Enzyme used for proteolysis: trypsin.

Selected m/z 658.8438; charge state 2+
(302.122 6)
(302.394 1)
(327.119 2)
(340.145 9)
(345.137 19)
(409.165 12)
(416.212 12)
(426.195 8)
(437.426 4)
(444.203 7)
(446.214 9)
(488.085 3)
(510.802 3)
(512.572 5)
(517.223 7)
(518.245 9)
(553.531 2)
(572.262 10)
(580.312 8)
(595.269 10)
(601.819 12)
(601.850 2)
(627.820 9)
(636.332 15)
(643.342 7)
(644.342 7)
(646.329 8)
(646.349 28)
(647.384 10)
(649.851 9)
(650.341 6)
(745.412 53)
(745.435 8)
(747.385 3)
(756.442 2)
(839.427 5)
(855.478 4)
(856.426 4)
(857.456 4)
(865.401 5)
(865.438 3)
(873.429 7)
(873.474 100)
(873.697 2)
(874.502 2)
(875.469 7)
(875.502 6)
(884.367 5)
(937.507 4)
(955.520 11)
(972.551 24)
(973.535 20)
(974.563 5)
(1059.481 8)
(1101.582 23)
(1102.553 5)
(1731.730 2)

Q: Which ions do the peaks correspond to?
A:
m/z 345.137: b3
m/z 416.212: a4
m/z 426.195: b4-H2O
m/z 444.203: b4
m/z 572.262: b5
m/z 601.819: y10++
m/z 646.349: y5
m/z 745.412: y6
m/z 855.478: y7-H2O
m/z 873.474: y7
m/z 884.367: b8-NH3
m/z 955.520: y8-NH3
m/z 972.551: y8
m/z 1101.582: y9

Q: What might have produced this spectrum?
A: (cam)-GTEVQVDDIKR (fairly confident, 85%)